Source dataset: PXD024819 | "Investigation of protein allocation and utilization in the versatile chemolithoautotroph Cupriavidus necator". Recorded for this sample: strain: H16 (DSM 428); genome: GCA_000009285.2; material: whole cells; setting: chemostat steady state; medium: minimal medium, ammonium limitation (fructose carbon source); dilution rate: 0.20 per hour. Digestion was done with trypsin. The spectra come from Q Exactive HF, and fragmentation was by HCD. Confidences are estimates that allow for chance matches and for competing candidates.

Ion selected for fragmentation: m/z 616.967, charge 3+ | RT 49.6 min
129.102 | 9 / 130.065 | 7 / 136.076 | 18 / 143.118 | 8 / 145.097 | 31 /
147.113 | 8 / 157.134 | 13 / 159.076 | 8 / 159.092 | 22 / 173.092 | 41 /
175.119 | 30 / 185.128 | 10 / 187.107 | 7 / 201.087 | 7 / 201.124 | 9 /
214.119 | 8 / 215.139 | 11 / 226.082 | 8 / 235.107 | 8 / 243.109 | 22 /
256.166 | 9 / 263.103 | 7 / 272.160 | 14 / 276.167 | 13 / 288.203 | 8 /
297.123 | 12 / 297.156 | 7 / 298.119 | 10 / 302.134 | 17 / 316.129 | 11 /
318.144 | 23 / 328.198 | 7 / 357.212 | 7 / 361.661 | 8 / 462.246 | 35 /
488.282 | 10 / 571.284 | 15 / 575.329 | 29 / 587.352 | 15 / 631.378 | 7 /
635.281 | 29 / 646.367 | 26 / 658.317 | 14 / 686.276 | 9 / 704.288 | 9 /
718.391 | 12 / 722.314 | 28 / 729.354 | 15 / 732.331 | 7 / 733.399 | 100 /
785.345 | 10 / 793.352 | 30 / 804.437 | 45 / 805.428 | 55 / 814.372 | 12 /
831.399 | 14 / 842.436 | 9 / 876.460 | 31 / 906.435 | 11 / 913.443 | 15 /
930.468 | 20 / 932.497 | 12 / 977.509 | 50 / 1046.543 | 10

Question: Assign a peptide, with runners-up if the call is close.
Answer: TAEWESVNQASALWTR
Match confidence: secure, 99%
Competing matches: none

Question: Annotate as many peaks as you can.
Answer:
145.097 a2
159.092 Imm-W
173.092 b2
175.119 y1
272.160 int(SAL)
276.167 y2
302.134 b3
462.246 y3
575.329 y4
646.367 y5
686.276 b6-H2O
704.288 b6
733.399 y6
785.345 b7-H2O
804.437 y7
932.497 y8
1046.543 y9

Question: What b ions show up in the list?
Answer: b2, b3 and b6.

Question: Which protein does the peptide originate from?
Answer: Chaperone protein HtpG (htpG, Q0K8D7), residues 226 to 241.